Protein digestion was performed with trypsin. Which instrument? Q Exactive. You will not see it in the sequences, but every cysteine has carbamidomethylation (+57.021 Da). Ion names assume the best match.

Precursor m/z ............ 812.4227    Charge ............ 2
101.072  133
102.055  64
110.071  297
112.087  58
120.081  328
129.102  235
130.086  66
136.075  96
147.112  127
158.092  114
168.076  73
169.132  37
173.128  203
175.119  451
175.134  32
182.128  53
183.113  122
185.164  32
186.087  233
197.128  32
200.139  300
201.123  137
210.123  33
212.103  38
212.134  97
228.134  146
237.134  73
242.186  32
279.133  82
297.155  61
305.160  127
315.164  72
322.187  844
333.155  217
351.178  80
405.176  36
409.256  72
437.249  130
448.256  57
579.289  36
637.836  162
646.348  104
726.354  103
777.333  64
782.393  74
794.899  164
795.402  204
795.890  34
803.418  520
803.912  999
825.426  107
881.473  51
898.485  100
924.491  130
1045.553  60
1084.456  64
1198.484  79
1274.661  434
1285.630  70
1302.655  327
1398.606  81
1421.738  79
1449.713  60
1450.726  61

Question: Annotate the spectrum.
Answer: 175.119 -> y1 +R, 322.187 -> y2 +F, 579.289 -> y4 +QE, 726.354 -> y5 +F, 825.426 -> y6 +V, 924.491 -> y7 +V, 646.348 -> y10++ +PNR, 186.087 -> b2 +QG, 333.155 -> b3 +F, 898.485 -> b8, 1045.553 -> b9 +F, 1302.655 -> b11 +QE, 1449.713 -> b12 +F, 1274.661 -> y10-NH3, 637.836 -> y10-NH3++, 1421.738 -> y11-NH3, 168.076 -> b2-H2O, 782.393 -> b7-NH3, 1285.630 -> b11-NH3, 101.072 -> a1, 158.092 -> a2, 305.160 -> a3, 803.418 -> precursor-H2O++, 803.912 -> precursor-NH3++, 212.103 -> int. PN, 405.176 -> int. FQE, 102.055 -> Imm-E, 112.087 -> Imm-R-NH3, 120.081 -> Imm-F, 1450.726 -> b12 M+1

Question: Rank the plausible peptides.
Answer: QGFPNRVVFQEFR
Match probability: 0.99